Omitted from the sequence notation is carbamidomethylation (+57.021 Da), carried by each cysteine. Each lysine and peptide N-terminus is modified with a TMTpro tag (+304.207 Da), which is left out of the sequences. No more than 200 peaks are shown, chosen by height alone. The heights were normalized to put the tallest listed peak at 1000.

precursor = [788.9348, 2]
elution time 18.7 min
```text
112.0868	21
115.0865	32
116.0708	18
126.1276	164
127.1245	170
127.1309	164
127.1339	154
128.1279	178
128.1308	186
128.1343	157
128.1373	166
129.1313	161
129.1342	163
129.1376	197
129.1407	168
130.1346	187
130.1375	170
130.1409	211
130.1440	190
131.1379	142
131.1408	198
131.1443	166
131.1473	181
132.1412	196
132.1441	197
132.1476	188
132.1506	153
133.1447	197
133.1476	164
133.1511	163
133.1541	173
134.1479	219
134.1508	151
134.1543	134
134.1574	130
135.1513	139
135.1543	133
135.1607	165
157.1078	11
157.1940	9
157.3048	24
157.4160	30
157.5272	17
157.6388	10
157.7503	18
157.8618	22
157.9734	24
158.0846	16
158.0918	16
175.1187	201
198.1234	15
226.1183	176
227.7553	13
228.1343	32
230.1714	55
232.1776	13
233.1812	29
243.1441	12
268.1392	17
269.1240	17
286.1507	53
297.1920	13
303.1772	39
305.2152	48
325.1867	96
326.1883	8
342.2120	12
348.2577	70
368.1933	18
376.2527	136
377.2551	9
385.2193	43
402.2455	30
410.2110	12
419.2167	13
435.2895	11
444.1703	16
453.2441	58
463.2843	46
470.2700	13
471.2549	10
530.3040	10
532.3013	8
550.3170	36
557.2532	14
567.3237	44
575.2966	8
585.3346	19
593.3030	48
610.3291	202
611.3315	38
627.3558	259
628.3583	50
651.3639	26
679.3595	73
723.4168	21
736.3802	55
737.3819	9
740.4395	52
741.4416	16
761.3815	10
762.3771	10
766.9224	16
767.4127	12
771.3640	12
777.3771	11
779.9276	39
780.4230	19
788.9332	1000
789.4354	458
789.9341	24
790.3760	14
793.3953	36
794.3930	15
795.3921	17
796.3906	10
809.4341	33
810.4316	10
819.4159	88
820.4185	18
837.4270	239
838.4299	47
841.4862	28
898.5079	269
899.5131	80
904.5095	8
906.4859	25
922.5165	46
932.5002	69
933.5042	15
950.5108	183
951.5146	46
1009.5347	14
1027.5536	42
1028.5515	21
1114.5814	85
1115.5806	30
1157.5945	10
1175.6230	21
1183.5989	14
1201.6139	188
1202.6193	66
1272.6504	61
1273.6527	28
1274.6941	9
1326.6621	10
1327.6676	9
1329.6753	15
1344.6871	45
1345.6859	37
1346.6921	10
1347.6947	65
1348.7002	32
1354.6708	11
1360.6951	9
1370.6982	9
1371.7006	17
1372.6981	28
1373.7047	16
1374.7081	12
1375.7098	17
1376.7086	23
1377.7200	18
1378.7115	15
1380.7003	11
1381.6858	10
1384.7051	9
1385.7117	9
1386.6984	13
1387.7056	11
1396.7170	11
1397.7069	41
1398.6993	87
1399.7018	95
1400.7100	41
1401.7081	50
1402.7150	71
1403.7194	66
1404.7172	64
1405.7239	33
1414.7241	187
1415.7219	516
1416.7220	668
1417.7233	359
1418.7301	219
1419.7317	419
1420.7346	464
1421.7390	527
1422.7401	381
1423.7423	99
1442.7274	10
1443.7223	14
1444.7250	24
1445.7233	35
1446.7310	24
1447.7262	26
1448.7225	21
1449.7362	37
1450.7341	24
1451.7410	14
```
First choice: ASSEGTIPQVQR
Confidence: 99%
PTMs: only the fixed ones; Elemental formula: C60[13C]7H114N18[15N]2O23; Monoisotopic mass: 1575.8541 Da; Error: +0.6 ppm; Intensity explained: 64%; Cleavages seen: 11 of 11; Measured neutral mass: 1575.855 Da
Fragment ions:
ion	m/z
R-NH3 immonium	112.0868
reporter ion	126.1276
reporter ion	127.1245
reporter ion	127.1309
reporter ion	127.1339
reporter ion	128.1279
reporter ion	128.1308
reporter ion	128.1343
reporter ion	128.1373
reporter ion	129.1313
reporter ion	129.1342
reporter ion	129.1376
reporter ion	129.1407
reporter ion	130.1346
reporter ion	130.1375
reporter ion	130.1409
reporter ion	130.1440
reporter ion	131.1379
reporter ion	131.1408
reporter ion	131.1443
reporter ion	131.1473
reporter ion	132.1412
reporter ion	132.1441
reporter ion	132.1476
reporter ion	132.1506
reporter ion	133.1447
reporter ion	133.1476
reporter ion	133.1511
reporter ion	133.1541
reporter ion	134.1479
reporter ion	134.1508
reporter ion	134.1543
reporter ion	134.1574
reporter ion	135.1513
reporter ion	135.1543
reporter ion	135.1607
y1-H2O	157.1078
y1-NH3	158.0918
y1	175.1187
y2-NH3	286.1507
y2	303.1772
tag ion	305.2152
int PQV	325.1867
int PQV M+1	326.1883
a1	348.2577
b1	376.2527
b1 M+1	377.2551
y3-NH3	385.2193
y3	402.2455
a2	435.2895
int PQVQ	453.2441
b2	463.2843
y4	530.3040
b3-H2O	532.3013
b3	550.3170
y5-NH3	610.3291
y5-NH3 M+1	611.3315
y5	627.3558
y5 M+1	628.3583
a4	651.3639
b4	679.3595
y6-NH3	723.4168
b5	736.3802
b5 M+1	737.3819
y6	740.4395
y6 M+1	741.4416
prec-H2O++	779.9276
prec-H2O++ M+1	780.4230
prec++	788.9332
prec++ M+1	789.4354
prec++ M+2	789.9341
a6	809.4341
a6 M+1	810.4316
b6-H2O	819.4159
b6-H2O M+1	820.4185
b6	837.4270
b6 M+1	838.4299
y7	841.4862
y8	898.5079
y8 M+1	899.5131
a7	922.5165
b7-H2O	932.5002
b7-H2O M+1	933.5042
b7	950.5108
b7 M+1	951.5146
y9-H2O	1009.5347
y9	1027.5536
y9 M+1	1028.5515
y10	1114.5814
y10 M+1	1115.5806
b9	1175.6230
y11-H2O	1183.5989
y11	1201.6139
y11 M+1	1202.6193
b10	1274.6941
b11-NH3	1385.7117

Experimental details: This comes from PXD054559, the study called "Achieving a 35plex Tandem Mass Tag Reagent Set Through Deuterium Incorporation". Sample origin: Homo sapiens. The protease here was trypsin. Fragmentation was done with HCD.